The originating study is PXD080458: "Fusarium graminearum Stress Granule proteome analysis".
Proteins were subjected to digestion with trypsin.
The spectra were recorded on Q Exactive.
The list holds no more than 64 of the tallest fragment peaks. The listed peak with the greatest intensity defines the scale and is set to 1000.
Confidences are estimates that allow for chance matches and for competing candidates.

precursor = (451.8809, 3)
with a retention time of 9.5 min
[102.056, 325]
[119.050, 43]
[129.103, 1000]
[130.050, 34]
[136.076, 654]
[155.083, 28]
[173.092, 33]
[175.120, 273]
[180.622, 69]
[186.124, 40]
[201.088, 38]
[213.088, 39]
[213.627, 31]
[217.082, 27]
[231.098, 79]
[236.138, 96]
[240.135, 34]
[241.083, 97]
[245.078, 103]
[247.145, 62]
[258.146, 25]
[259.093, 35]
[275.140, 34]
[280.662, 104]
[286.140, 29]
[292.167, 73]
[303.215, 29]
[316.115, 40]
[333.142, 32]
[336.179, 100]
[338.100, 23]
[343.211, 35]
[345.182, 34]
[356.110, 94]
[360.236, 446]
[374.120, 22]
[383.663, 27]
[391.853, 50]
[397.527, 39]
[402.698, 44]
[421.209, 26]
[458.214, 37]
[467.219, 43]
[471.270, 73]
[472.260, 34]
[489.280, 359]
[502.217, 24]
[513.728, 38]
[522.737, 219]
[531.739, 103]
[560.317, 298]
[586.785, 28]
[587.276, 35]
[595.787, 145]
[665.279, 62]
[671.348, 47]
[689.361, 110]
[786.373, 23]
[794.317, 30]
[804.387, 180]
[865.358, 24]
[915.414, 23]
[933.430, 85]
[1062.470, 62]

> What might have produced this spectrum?
YKEEDEAEGKR, probability 99%

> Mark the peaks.
- y1, 175.120
- y2, 303.215
- y3, 360.236
- y3(2+), 180.622
- y4, 489.280
- y5, 560.317
- y5(2+), 280.662
- y6, 689.361
- y6(2+), 345.182
- y7, 804.387
- y7(2+), 402.698
- y8, 933.430
- y8(2+), 467.219
- y9, 1062.470
- y9(2+), 531.739
- y10(2+), 595.787
- y10(3+), 397.527
- b2, 292.167
- b3, 421.209
- b5, 665.279
- b5(2+), 333.142
- b6, 794.317
- b7, 865.358
- y3-NH3, 343.211
- y4-H2O, 471.270
- y4-H2O(2+), 236.138
- y6-H2O, 671.348
- y6-H2O(2+), 336.179
- y7-H2O, 786.373
- y8-H2O, 915.414
- y8-H2O(2+), 458.214
- y9-H2O(2+), 522.737
- y10-H2O(2+), 586.785
- y10-NH3(2+), 587.276
- b2-NH3, 275.140
- int(EA-CO), 173.092
- int(GK), 186.124
- int(EA), 201.088
- int(ED-CO), 217.082
- int(EE-CO), 231.098
- int(KE-H2O), 240.135
- int(EE-H2O), 241.083
- int(ED), 245.078
- int(KE), 258.146
- int(EE), 259.093
- int(DEA), 316.115
- int(EED-H2O), 356.110
- int(EED), 374.120
- int(KEED), 502.217
- E immonium, 102.056
- Y immonium, 136.076